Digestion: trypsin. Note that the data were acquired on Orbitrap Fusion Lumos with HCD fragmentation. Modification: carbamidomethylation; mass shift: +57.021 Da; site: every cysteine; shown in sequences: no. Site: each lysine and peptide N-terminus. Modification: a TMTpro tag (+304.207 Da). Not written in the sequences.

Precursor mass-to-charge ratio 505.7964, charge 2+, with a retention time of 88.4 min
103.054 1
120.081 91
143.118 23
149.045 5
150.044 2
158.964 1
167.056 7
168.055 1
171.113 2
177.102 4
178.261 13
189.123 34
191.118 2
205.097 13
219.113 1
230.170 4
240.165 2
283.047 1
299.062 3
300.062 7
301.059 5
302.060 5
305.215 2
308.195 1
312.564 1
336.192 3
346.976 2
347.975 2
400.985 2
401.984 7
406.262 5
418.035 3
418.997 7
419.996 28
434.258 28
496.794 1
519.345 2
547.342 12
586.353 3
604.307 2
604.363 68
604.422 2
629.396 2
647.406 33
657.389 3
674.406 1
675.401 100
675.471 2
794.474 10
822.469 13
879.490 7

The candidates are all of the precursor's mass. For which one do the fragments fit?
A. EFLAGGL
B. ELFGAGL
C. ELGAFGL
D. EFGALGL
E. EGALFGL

C, i.e. ELGAFGL. Match counts for b and y ions: 4 for A, 5 for B, 8 for C, 4 for D and 6 for E.

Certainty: 0.99
Peaks accounted for: 675.401 is b4, 120.081 is immonium F, 604.363 is b3, 189.123 is y2, 647.406 is a4, 434.258 is b1, 822.469 is b5, 205.097 is internal-FG, 547.342 is b2, 794.474 is a5, 879.490 is b6, 406.262 is a1, 177.102 is internal-FG-CO, 336.192 is y3, 586.353 is b3-H2O, 657.389 is b4-H2O, 305.215 is intact tag, 519.345 is a2, 191.118 is internal-AF-CO, 171.113 is y2-H2O, 496.794 is precursor-H2O 2+, 219.113 is internal-AF